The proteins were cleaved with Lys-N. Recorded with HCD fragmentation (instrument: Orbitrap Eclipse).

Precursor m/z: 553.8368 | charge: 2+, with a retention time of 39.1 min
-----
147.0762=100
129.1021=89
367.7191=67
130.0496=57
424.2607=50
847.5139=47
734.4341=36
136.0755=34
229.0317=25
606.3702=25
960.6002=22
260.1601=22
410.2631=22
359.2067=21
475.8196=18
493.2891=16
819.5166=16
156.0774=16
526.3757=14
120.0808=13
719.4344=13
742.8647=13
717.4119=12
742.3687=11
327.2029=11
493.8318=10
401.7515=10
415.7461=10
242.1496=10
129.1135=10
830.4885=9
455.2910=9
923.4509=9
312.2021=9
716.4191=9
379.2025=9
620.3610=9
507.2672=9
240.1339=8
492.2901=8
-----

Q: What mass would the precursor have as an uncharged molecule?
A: Mass (neutral) 1105.659 Da, computed as (m/z − 1.00728) × 2.

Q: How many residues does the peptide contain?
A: 9 amino acid residues.

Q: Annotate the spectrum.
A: 147.0762 [y_1]; 260.1601 [y_2]; 493.2891 [b_4]; 606.3702 [b_5]; 734.4341 [b_6]; 367.7191 [b_6^2]; 847.5139 [b_7]; 424.2607 [b_7^2]; 960.6002 [b_8]; 130.0496 [y_1-17]; 242.1496 [y_2-18]; 716.4191 [b_6-18]; 359.2067 [b_6-17^2]; 830.4885 [b_7-17]; 415.7461 [b_7-17^2]; 819.5166 [a_7]; 492.2901 [int. HIQL]; 507.2672 [int. QHIQ]

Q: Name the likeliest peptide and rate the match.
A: KVQHIQLLQ
Probability correct: 0.99

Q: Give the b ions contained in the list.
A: b4, b5, b6, b7 and b8.

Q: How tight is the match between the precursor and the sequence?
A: By calculation the m/z is 553.8377, which means an error of -1.6 ppm.